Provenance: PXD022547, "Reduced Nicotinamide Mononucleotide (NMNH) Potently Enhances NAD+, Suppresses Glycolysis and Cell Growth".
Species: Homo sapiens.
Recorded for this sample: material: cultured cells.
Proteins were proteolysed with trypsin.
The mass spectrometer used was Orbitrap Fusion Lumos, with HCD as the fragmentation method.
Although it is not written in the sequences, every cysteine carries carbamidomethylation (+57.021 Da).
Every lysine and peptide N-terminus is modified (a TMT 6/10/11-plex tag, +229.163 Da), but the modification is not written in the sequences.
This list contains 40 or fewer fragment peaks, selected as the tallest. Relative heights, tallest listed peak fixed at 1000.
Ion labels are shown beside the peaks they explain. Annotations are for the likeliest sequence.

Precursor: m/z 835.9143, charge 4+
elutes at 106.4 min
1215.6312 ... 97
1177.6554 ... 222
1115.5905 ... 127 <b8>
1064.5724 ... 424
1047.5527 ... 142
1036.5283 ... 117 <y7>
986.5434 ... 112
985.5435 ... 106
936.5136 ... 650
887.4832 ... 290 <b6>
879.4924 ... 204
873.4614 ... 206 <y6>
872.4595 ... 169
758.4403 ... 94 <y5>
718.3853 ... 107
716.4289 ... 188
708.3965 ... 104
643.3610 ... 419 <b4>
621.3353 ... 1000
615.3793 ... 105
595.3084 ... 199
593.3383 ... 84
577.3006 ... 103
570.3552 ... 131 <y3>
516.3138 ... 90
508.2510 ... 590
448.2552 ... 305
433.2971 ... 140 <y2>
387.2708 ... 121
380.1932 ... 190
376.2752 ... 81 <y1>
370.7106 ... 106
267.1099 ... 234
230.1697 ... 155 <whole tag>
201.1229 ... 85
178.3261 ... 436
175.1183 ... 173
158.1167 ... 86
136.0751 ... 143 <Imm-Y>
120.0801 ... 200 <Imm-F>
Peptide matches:
1) AINDPFIDLNYMVYMFQYDSTHGK (90%)
Calculated monoisotopic mass: 3339.6350 Da; Error: -2.1 ppm; Protein's organism: Homo sapiens; Precursor neutral mass: 3339.628 Da; Order not shown by the fragments: A1-D4, P5-F6, I7-D8, L9-Q17, S20-T21